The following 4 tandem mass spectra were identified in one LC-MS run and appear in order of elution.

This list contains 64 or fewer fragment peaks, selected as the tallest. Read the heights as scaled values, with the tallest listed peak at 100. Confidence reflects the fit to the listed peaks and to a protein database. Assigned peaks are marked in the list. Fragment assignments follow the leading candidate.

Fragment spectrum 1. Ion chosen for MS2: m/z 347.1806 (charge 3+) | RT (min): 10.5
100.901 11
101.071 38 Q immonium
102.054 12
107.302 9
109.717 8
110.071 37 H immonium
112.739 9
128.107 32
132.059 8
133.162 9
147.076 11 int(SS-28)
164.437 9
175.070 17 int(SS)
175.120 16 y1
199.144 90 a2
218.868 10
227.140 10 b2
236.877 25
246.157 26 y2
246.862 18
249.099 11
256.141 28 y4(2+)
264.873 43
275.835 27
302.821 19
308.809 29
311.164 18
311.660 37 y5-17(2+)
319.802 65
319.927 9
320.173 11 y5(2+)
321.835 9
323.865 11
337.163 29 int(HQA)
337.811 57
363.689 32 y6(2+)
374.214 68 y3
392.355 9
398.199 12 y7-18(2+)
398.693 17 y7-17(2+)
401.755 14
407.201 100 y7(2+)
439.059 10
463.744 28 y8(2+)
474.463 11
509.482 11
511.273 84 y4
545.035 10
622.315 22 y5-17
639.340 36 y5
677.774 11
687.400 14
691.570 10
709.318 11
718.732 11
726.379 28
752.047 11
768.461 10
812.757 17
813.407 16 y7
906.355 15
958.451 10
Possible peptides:
1. [+42.0106]-ALSSQHQAR 99%
Theoretical neutral mass: 1038.5207 Da
Precursor mass error: -0.7 ppm
Bond coverage: 8 of 8
Species: Homo sapiens
Residues the ladder does not order: none

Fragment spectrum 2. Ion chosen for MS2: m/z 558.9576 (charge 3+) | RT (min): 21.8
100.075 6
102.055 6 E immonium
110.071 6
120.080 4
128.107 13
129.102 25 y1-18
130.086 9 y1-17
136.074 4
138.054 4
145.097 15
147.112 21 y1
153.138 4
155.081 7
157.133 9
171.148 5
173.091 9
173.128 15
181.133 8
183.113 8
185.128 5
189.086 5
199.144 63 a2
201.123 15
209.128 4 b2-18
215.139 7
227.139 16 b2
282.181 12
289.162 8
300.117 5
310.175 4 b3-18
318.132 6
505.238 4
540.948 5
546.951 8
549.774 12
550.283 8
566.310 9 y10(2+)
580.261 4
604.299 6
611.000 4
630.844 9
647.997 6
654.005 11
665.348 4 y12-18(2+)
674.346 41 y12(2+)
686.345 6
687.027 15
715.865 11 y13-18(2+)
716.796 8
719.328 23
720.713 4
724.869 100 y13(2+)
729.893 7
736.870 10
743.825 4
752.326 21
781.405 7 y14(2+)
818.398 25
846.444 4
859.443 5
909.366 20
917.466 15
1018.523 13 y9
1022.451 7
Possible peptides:
1. [+42.0106]-ALTSELANARDESKK 90%
Theoretical neutral mass: 1673.8584 Da
Precursor mass error: -4.4 ppm
Bond coverage: 6 of 14
Species: Homo sapiens
Residues the ladder does not order: S4-E5, A7-K14

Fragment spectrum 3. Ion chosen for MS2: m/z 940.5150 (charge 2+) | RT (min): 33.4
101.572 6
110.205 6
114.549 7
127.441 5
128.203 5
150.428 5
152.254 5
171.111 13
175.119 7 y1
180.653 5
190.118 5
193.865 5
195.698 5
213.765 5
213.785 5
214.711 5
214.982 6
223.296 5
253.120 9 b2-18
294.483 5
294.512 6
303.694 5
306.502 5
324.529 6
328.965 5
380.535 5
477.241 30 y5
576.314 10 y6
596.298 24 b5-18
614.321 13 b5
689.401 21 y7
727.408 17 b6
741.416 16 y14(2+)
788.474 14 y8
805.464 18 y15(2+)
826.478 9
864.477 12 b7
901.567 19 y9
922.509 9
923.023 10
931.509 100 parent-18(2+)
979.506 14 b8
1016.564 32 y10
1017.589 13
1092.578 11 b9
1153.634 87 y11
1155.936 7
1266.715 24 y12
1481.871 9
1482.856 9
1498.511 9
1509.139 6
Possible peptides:
1. [+42.0106]-LDKSQIHDIVLVGGSTR 99%
Theoretical neutral mass: 1879.0163 Da
Precursor mass error: -0.5 ppm
Bond coverage: 11 of 16
Species: Homo sapiens
Residues the ladder does not order: L1-D2, S4-Q5, G13-T16

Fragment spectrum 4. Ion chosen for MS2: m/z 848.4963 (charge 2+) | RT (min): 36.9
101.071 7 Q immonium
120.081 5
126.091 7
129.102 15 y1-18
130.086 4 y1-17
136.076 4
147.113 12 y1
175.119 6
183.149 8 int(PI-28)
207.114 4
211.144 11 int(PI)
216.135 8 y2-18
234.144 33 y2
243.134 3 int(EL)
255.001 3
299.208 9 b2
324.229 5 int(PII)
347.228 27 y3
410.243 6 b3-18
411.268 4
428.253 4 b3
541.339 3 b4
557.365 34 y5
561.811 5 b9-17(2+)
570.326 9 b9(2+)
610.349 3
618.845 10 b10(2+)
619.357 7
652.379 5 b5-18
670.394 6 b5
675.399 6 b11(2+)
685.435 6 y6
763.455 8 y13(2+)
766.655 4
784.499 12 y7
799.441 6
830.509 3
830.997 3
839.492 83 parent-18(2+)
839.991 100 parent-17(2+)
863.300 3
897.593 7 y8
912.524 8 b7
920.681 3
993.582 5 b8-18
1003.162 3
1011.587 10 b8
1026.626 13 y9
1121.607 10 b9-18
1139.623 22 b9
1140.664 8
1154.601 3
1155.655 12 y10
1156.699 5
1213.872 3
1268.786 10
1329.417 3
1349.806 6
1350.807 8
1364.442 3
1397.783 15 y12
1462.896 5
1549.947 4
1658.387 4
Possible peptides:
1. [+42.0106]-KKELEEIVQPIISK 99%
Theoretical neutral mass: 1694.9818 Da
Precursor mass error: -2.2 ppm
Bond coverage: 13 of 13
Species: Homo sapiens
Residues the ladder does not order: none

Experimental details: Organism of origin: Homo sapiens. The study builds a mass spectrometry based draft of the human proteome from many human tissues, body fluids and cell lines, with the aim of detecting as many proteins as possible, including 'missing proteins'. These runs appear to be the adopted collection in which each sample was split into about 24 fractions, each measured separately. Protein cleavage by trypsin. Frag. method: HCD.